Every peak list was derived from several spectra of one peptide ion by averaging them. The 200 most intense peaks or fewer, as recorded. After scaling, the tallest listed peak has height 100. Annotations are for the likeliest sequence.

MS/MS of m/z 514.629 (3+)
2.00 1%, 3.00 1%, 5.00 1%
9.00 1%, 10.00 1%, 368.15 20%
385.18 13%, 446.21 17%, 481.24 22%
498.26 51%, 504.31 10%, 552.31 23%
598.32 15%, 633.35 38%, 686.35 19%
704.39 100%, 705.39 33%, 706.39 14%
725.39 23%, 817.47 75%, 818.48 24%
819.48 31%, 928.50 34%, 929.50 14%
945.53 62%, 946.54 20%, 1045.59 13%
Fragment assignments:
  481.24 b6-17
  498.26 b6
  504.31 y4
  633.35 y5
  704.39 y6
  705.39 y6 M+1
  706.39 y6 M+2
  725.39 b8
  817.47 y7
  818.48 y7 M+1
  928.50 y8-17
  929.50 y8-17 M+1
  945.53 y8
  946.54 y8 M+1
Proposed sequence: GAALNAVQIAEMLLK
Confidence: fairly high, 90%
Mods: none
Monoisotopic mass: 1540.8647 Da
Share of listed intensity explained: 77%
Residues the ladder does not order: G1-A6, M12-K15

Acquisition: The biological source of the sample is Zea mays. Fragmentation type: CID.